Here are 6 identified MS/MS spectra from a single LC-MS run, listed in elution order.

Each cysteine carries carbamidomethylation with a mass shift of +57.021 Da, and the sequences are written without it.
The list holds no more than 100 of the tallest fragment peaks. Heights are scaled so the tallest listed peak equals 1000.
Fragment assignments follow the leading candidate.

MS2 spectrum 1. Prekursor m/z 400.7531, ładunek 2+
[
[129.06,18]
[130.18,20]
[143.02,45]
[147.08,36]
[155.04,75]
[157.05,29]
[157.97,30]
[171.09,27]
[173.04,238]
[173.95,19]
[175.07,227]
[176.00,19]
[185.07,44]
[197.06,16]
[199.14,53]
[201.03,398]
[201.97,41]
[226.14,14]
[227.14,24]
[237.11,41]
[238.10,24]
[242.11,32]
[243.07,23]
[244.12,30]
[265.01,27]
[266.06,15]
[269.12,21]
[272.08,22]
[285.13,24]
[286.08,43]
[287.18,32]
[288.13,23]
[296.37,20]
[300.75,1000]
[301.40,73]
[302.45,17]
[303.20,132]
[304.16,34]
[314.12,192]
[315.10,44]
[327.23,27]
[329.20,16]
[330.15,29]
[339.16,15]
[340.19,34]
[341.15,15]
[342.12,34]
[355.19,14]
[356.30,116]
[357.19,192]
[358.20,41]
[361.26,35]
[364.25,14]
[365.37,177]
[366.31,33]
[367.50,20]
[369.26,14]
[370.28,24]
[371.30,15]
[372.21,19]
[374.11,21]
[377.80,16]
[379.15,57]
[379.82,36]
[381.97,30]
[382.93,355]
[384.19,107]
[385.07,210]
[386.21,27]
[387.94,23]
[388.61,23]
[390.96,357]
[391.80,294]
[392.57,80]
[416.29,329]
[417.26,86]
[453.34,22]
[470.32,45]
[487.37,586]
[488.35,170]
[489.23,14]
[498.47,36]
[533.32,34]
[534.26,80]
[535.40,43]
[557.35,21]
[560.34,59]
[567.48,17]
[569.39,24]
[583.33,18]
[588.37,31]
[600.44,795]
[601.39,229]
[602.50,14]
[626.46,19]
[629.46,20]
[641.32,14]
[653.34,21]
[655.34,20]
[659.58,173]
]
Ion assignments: y1 175.07 | y2 303.20 | y3 416.29 | y4 487.37 | y5 600.44 | y5++ 300.75 | y6++ 365.37 | b2 201.03 | b3 314.12 | b4 385.07 | y1-H2O 157.05 | y2-H2O 285.13 | y6-H2O++ 356.30 | a2 173.04 | a4 357.19 | b4 isotope 386.21 | y3 isotope 417.26 | y4 isotope 488.35 | y5 isotope 601.39
Rank 1: AELALKR - very high
Calculated mass: 799.4916 Da; Precursor error: +0.1 ppm; Share of listed intensity explained: 59%

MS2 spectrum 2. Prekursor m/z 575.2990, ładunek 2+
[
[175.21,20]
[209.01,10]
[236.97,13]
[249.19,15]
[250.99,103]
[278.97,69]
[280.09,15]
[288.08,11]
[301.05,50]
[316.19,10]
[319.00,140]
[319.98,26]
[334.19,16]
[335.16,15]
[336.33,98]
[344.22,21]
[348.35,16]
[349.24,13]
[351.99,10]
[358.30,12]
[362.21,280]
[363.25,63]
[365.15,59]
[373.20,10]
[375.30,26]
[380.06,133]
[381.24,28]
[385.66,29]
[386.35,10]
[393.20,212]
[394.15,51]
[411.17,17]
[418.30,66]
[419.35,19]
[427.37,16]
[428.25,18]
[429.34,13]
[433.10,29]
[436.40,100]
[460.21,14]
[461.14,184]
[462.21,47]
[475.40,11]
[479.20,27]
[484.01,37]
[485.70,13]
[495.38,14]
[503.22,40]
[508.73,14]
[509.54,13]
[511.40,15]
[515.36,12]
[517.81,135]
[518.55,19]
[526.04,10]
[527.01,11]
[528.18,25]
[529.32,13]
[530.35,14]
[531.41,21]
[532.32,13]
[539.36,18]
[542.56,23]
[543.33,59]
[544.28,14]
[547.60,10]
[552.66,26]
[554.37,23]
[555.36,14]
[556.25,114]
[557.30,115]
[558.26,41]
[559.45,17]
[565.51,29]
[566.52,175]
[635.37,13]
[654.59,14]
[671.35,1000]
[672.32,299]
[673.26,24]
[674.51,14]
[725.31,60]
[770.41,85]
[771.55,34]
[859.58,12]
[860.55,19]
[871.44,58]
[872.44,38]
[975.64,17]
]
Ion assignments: y4 503.22 | y6 671.35 | y6++ 336.33 | y7 770.41 | y7++ 385.66 | y8 871.44 | y8++ 436.40 | y9++ 517.81 | b2 278.97 | b3 380.06 | b4 479.20 | y5-H2O 556.25 | y5-NH3 557.30 | b3-H2O 362.21 | b4-H2O 461.14 | a2 250.99 | precursor-H2O++ 566.52 | b3-H2O isotope 363.25 | b3 isotope 381.24 | b4-H2O isotope 462.21 | y6 isotope 672.32 | y7 isotope 771.55 | y8 isotope 872.44
Rank 1: DYTVPAKAER - very high
Calculated mass: 1148.5826 Da; Precursor error: +0.7 ppm; Share of listed intensity explained: 66%

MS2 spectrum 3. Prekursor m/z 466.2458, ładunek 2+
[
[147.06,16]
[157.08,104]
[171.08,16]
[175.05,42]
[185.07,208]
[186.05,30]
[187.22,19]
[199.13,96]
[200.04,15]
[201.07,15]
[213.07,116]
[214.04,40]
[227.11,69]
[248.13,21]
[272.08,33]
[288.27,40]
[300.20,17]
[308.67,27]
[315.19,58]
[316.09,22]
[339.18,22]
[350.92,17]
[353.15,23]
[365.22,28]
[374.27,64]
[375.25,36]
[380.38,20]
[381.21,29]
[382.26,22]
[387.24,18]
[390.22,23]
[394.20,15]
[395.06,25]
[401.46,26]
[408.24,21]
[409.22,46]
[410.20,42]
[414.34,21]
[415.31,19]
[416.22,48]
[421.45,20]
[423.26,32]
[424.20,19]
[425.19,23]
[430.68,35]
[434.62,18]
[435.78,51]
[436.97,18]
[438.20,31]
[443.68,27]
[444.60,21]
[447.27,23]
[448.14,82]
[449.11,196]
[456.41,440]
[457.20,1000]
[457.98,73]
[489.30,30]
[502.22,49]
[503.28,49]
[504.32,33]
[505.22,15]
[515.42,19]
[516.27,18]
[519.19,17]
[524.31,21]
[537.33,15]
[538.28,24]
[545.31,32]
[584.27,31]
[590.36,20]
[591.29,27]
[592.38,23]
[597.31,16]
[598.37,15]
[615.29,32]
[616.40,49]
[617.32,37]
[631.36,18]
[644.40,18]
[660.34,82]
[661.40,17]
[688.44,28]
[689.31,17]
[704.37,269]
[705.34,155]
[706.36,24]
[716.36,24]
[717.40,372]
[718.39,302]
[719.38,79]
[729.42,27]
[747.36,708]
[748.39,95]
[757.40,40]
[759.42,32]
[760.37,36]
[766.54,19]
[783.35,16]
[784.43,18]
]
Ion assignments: y1 175.05 | y2 288.27 | y3 416.22 | y4 545.31 | y5 660.34 | y6 747.36 | b2 185.07 | b3 272.08 | b7 757.40 | a2 or y1-H2O 157.08 | precursor-H2O++ 457.20 | y5 isotope 661.40 | y6 isotope 748.39
Rank 1: ALSDEQIR - very high
Calculated mass: 930.4771 Da; Precursor error: -0.0 ppm; Share of listed intensity explained: 37%

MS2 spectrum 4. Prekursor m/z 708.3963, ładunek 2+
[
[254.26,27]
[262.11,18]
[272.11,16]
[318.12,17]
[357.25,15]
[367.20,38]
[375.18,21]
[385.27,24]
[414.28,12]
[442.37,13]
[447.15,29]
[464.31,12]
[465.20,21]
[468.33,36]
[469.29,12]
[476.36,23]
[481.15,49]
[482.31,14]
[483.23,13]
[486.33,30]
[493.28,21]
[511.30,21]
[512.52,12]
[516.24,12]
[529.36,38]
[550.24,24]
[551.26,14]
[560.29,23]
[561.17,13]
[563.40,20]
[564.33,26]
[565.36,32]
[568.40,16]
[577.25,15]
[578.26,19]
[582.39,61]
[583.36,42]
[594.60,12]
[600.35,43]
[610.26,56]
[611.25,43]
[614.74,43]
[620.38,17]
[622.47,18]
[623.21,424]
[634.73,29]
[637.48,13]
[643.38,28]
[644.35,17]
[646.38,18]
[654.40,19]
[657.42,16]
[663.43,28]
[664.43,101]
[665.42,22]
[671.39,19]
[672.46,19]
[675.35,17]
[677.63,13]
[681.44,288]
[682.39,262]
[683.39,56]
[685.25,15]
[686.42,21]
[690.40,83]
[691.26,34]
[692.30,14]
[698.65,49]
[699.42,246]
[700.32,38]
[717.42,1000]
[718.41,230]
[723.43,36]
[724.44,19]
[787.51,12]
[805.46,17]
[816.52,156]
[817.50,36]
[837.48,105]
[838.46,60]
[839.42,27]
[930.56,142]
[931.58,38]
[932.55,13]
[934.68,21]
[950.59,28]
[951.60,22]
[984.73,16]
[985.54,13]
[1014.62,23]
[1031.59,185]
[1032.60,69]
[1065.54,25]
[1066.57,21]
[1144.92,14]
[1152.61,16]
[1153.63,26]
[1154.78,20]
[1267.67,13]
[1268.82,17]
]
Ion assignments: y3 375.18 | y4 476.36 | y7 717.42 | y8 816.52 | y9 930.56 | y10 1031.59 | y12++ 623.21 | b4 385.27 | b5 486.33 | b6 600.35 | y10-NH3 1014.62 | b3-H2O 254.26 | b4-H2O 367.20 | b5-H2O 468.33 | b6-H2O 582.39 | b7-H2O 681.44 | b5-H2O isotope 469.29 | y7 isotope 718.41 | y8 isotope 817.50 | y9 isotope 931.58 | y10 isotope 1032.60
Rank 1: AVTITNVPGSTLSR - very high
Calculated mass: 1414.7780 Da; Precursor error: +0.0 ppm; Share of listed intensity explained: 54%

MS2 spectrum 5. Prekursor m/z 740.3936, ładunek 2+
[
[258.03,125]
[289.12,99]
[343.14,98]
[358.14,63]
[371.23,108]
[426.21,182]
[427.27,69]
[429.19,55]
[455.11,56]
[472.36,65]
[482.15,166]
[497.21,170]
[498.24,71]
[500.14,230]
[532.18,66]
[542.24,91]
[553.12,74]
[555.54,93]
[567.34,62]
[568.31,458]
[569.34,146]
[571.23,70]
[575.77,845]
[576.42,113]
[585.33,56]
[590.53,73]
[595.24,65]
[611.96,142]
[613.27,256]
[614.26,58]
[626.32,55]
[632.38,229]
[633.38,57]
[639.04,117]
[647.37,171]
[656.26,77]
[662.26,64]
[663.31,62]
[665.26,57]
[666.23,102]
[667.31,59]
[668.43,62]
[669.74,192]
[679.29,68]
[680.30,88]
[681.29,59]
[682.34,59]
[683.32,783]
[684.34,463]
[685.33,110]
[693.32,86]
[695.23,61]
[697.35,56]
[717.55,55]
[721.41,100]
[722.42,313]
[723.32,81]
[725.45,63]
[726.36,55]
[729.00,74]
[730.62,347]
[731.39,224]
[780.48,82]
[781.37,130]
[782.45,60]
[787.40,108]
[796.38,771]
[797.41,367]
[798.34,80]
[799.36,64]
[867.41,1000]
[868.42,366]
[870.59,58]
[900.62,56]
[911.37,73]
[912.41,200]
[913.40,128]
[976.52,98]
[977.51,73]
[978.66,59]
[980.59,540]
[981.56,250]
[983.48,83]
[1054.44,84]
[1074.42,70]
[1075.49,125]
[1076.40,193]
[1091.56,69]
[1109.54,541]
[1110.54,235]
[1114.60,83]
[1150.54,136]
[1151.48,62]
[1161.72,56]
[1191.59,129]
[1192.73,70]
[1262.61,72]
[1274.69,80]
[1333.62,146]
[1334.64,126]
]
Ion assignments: y3 289.12 | y4 426.21 | y5 497.21 | y6 568.31 | y7 683.32 | y8 796.38 | y9 867.41 | y10 980.59 | y11 1109.54 | y11++ 555.54 | y12++ 611.96 | b3 258.03 | b4 371.23 | b5 500.14 | b6 613.27 | b9 912.41 | b10 983.48 | b11 1054.44 | b12 1191.59 | b13 1262.61 | b14 1333.62 | y7-H2O 665.26 | y11-H2O 1091.56 | b5-H2O 482.15 | b6-H2O 595.24 | a4 343.14 | a6 585.33 | y7-NH3 or b7-H2O 666.23 | y4 isotope 427.27 | y5 isotope 498.24 | y6 isotope 569.34 | b6 isotope 614.26 | y9 isotope 868.42 | b9 isotope 913.40 | y10 isotope 981.56 | y11 isotope 1110.54 | b12 isotope 1192.73 | b14 isotope 1334.64
Rank 1: AADIELALDAAHAAK - very high
Calculated mass: 1478.7729 Da; Precursor error: -0.2 ppm; Share of listed intensity explained: 53%

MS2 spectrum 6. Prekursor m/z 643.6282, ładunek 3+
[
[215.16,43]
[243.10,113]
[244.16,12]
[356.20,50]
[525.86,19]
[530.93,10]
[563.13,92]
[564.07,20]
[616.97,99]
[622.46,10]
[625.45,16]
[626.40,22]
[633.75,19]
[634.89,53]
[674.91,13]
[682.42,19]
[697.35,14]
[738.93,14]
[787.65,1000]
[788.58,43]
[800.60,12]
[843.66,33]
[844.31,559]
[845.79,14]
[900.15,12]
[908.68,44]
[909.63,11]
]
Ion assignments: y9++ 616.97 | y12++ 787.65 | y13++ 844.31 | y13+++ 563.13 | y14++ 908.68 | b2 243.10 | b3 356.20 | a2 215.16
Rank 1: IEIPEDYRDMAEEYR - high
Calculated mass: 1927.8622 Da; Precursor error: +0.3 ppm; Share of listed intensity explained: 85%

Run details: Biological source: Thermaerobacillus caldiproteolyticus. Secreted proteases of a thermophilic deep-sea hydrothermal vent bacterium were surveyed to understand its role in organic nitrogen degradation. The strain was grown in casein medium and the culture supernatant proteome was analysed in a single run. The sample: strain: 1A02591; material: culture supernatant (secretome); medium: casein medium (0.3% casein, 0.2% yeast extract, artificial seawater, pH 7.5); time: 12 h growth at 55°C; extract: TCA/acetone precipitated proteins, trypsin digest; genome: JAEILW000000000. The protease here was trypsin. Instrument = LTQ Orbitrap Elite; fragmentation = CID. Expect fragment mass errors of up to 0.5 m/z.